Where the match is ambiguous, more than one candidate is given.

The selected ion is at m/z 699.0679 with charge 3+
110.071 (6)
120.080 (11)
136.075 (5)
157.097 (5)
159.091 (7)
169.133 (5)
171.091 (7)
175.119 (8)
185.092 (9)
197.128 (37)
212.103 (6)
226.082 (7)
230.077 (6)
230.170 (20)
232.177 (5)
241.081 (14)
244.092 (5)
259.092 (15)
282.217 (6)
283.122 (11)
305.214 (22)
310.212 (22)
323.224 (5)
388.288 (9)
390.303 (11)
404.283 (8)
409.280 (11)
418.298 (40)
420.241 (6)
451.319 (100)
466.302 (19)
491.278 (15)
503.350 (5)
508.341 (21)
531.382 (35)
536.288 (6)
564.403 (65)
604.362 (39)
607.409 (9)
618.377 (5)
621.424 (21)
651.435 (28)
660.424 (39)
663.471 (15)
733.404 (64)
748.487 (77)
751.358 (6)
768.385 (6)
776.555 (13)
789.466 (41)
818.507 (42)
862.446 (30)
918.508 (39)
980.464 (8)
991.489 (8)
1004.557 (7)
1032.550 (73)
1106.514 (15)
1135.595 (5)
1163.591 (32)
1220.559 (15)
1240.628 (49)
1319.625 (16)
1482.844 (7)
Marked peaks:
m/z 451.32: y1
m/z 748.49: y4
m/z 1032.55: b6
m/z 564.40: y2
m/z 789.47: b4
m/z 418.30: b1
m/z 918.51: b5
m/z 660.42: b3
m/z 531.38: b2
m/z 1163.59: b7
m/z 651.44: y3
m/z 305.21: whole tag
m/z 259.09: internal EE
m/z 241.08: internal EE-18
m/z 390.30: a1
m/z 185.09: internal PS
m/z 1004.56: a6
m/z 226.08: internal EN-18
m/z 1135.60: a7
m/z 244.09: internal EN
m/z 157.10: internal PS-28
Proposed peptide: (+304.21)-LIEEENMLAPSLK(+304.21)
Estimated confidence: 99%
Modified residues: a TMTpro tag on the N-terminus and a TMTpro tag on K13 | Theoretical neutral mass: 2094.1892 Da | Error: -3.5 ppm | Explained intensity: 51% | Cleavages seen: 11 of 12 | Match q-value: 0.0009 | Precursor neutral mass: 2094.182 Da

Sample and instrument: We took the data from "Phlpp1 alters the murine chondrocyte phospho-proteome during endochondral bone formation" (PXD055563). Species: Mus musculus. The sample: material: chondrocytes; extract: total protein (unenriched); fraction: 04. Digestion enzyme: trypsin. The instrument was Orbitrap Fusion Lumos.